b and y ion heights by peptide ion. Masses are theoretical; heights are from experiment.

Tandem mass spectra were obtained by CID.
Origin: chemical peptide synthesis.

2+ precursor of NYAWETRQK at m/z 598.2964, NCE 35
275.171 : 3 y2
278.114 : 41 b2
331.185 : 8 y5++
349.151 : 48 b3
424.225 : 9 y6++
431.272 : 10 y3
459.743 : 63 y7++
461.214 : 2 b7++
525.244 : 2 b8++
532.320 : 44 y4
535.230 : 10 b4
541.275 : 32 y8++
661.363 : 57 y5
664.273 : 8 b5
765.320 : 1 b6
847.442 : 100 y6
918.479 : 74 y7
921.421 : 15 b7
1049.480 : 12 b8
1081.542 : 1 y8

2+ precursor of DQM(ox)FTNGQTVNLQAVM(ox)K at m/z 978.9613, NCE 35
294.148 : 5 y2
391.128 : 4 b3
393.217 : 5 y3
464.254 : 16 y4
510.281 : 2 y9++
538.197 : 4 b4
574.311 : 4 y10++
592.312 : 11 y5
639.244 : 4 b5
705.396 : 9 y6
710.367 : 1 y13++
753.287 : 4 b6
783.901 : 3 y14++
810.309 : 4 b7
819.439 : 41 y7
857.419 : 19 y15++
918.508 : 13 y8
921.448 : 100 y16++
938.367 : 29 b8
1019.555 : 22 y9
1039.415 : 5 b9
1138.483 : 9 b10
1147.614 : 4 y10
1204.635 : 14 y11
1252.526 : 5 b11
1318.678 : 9 y12
1365.610 : 8 b12
1419.726 : 6 y13
1493.669 : 6 b13
1564.706 : 4 b14
1566.794 : 5 y14
1663.774 : 4 b15
1713.830 : 1 y15
1810.810 : 1 b16

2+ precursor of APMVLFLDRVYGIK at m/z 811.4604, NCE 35
260.197 : 2 y2
300.138 : 8 b3
317.218 : 16 y3
399.206 : 17 b4
480.282 : 28 y4
482.285 : 1 y8++
512.290 : 15 b5
522.289 : 6 b9++
555.819 : 2 y9++
571.823 : 3 b10++
579.350 : 9 y5
612.361 : 8 y10++
653.355 : 4 b11++
659.359 : 16 b6
661.895 : 18 y11++
681.866 : 12 b12++
727.415 : 18 y12++
735.451 : 100 y6
738.408 : 4 b13++
772.443 : 13 b7
775.942 : 33 y13++
850.478 : 30 y7
887.470 : 39 b8
963.562 : 38 y8
1043.571 : 19 b9
1110.631 : 70 y9
1142.639 : 35 b10
1223.715 : 53 y10
1305.702 : 42 b11
1322.783 : 13 y11
1362.724 : 30 b12
1453.824 : 6 y12
1475.808 : 39 b13

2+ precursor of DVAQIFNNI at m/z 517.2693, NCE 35
215.103 : 20 b2
246.145 : 8 y2
286.140 : 4 b3
360.188 : 40 y3
414.198 : 38 b4
507.256 : 100 y4
527.282 : 42 b5
620.340 : 26 y5
674.351 : 44 b6
748.399 : 9 y6
788.394 : 16 b7
819.436 : 12 y7
902.437 : 18 b8
918.504 : 1 y8